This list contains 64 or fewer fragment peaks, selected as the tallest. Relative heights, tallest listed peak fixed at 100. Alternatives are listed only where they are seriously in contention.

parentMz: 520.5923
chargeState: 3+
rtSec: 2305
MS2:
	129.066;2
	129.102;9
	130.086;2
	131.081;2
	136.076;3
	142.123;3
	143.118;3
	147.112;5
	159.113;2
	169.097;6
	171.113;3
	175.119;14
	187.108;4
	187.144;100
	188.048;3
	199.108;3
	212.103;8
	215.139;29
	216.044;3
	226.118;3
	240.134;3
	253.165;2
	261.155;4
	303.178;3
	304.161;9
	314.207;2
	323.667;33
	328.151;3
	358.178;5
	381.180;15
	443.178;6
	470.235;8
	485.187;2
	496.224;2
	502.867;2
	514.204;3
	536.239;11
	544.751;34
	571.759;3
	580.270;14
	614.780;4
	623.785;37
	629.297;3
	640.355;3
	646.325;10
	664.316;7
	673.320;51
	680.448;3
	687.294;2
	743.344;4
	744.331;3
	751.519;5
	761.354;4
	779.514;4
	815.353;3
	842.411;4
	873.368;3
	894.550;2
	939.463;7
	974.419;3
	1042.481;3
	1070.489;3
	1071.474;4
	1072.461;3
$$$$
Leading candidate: TIVSAPTEN[Deamidated]GREER
Assignment confidence: firm, 99%
Alternatives: none found
Molecular formula: C63H106N20O26
Calculated mass: 1558.7587 Da
Mass error: -2.3 ppm
Matched intensity: 78%
Precursor neutral mass: 1558.755 Da
Interpreted peaks: 175.12 y1 +R, 304.16 y2 +E, 646.33 y5 +GRE, 323.67 y5 2+, 761.35 y6 +N[Deamidated], 381.18 y6 2+, 496.22 y8 2+ +TE, 544.75 y9 2+ +P, 580.27 y10 2+ +A, 623.79 y11 2+ +S, 673.32 y12 2+ +V, 215.14 b2 +TI, 314.21 b3 +V, 629.30 y5-NH3, 743.34 y6-H2O, 744.33 y6-NH3, 873.37 y7-NH3, 974.42 y8-NH3, 1070.49 y9-H2O, 1071.47 y9-NH3, 536.24 y9-NH3 2+, 571.76 y10-NH3 2+, 614.78 y11-H2O 2+, 664.32 y12-H2O 2+, 187.14 a2, 159.11 internal VS-CO, 169.10 internal AP, 171.11 internal PT-CO, 187.11 internal VS, 199.11 internal PT, 328.15 internal PTE, 443.18 internal PTEN[Deamidated]

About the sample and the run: The sample was sourced from Marchantia polymorpha. The protein sample was treated with trypsin for digestion. Spectra were recorded on Orbitrap Exploris 480 using HCD fragmentation.